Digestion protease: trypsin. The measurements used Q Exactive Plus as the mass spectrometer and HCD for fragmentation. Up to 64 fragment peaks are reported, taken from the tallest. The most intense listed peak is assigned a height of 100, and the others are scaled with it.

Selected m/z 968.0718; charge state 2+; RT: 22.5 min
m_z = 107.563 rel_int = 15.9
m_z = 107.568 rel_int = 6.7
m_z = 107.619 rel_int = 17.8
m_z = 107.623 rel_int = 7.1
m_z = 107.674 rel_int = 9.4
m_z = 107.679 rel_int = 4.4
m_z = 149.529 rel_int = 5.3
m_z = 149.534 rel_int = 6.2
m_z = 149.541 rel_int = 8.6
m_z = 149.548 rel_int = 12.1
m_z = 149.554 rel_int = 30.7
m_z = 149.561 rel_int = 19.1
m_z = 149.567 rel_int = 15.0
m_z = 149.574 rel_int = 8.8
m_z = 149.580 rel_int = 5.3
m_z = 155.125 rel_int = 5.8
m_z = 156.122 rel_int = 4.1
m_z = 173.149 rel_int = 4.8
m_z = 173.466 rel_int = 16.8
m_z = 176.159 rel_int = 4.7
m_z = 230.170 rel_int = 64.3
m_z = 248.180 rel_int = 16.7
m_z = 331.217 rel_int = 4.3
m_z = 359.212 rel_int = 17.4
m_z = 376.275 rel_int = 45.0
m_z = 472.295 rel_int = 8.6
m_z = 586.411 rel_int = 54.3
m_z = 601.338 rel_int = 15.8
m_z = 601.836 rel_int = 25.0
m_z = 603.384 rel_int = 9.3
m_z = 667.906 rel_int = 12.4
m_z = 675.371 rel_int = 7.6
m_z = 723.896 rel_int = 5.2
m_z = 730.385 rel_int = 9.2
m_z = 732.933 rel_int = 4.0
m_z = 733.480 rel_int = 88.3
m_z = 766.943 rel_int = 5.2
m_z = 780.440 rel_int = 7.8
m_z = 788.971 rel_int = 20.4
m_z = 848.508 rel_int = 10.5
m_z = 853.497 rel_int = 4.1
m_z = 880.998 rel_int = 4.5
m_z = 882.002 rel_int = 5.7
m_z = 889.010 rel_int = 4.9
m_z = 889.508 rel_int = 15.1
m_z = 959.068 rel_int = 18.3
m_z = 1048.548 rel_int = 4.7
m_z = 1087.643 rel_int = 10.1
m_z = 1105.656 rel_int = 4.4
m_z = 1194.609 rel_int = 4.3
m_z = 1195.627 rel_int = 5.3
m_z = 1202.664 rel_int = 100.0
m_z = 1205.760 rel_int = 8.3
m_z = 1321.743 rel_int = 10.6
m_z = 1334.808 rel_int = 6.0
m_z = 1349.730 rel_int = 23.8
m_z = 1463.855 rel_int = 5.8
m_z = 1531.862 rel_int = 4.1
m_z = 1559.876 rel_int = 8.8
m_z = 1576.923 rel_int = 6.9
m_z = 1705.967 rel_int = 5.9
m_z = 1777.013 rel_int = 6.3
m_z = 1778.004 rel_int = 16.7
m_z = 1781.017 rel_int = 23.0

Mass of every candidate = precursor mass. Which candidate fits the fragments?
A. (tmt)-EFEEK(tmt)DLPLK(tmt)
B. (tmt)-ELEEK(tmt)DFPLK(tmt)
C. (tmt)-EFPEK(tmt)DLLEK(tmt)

B, peptide (tmt)-ELEEK(tmt)DFPLK(tmt). Matched b and y ions stand at 10 for A, 23 for B and 6 for C.

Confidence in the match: 0.99
Fragment ions: y(1) = 376.275 | y(3) = 586.411 | y(4) = 733.480 | y(5) = 848.508 | y(6) = 1205.760 | y(6)++ = 603.384 | y(7) = 1334.808 | y(7)++ = 667.906 | y(8) = 1463.855 | y(9) = 1576.923 | y(9)++ = 788.971 | b(1) = 359.212 | b(2) = 472.295 | b(3) = 601.338 | b(4) = 730.385 | b(5) = 1087.643 | b(6) = 1202.664 | b(6)++ = 601.836 | b(7) = 1349.730 | b(7)++ = 675.371 | b(8)++ = 723.896 | b(9) = 1559.876 | b(9)++ = 780.440 | a(1) = 331.217 | a(7) = 1321.743 | precursor-H2O++ = 959.068 | tag ion = 230.170